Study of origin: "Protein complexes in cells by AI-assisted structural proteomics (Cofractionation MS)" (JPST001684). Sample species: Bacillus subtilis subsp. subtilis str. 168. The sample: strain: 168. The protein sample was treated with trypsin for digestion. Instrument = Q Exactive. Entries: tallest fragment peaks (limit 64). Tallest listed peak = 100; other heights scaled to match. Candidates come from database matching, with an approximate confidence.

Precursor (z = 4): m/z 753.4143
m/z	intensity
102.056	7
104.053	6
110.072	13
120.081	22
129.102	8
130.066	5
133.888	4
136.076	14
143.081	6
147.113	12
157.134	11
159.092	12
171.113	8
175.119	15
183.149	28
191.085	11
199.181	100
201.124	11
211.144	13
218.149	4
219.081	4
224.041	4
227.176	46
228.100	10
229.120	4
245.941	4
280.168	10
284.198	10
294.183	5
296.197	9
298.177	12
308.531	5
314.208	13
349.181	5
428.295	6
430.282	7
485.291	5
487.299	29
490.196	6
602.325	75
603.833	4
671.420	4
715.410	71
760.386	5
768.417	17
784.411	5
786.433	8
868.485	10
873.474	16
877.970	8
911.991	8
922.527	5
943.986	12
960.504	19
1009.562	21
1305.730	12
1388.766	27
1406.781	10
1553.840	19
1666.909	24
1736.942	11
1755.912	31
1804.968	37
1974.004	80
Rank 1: LIRPEEIAHFVTFLSSPLSSAIN(+0.98)GAALR [confident, 99%]
Chemical formula: C137H220N36O40
Error: -0.2 ppm
Share of listed intensity explained: 67%
Protein match: Uncharacterized oxidoreductase YvaG (yvaG, O32229)
Protein positions: 227-254
Taxon: Bacillus subtilis
Neutral mass: 3009.628 Da
Stretches of unproven order: R3-A8, H9-F10, S15-L18, A25-L27
Peak identities:
102.06,imm E
110.07,imm H
120.08,imm F
143.08,int AA
175.12,y1+
183.15,int PL-CO
199.18,a2+
201.12,int VT
211.14,int PL
227.18,b2+
229.12,int IN(+0.98)
280.17,int SPL-H2O
298.18,int SPL
430.28,y4+
487.30,y5+
602.33,y6+
603.83,b10++
715.41,y7+
768.42,b13-H2O++
786.43,y8+
868.49,b15-H2O++
873.47,y9+
911.99,b16-H2O++
922.53,b8+
960.50,y10+
1305.73,b11+
1388.77,b12-H2O+
1406.78,b12+
1553.84,b13+
1666.91,b14+
1736.94,b15-NH3+
1804.97,y18+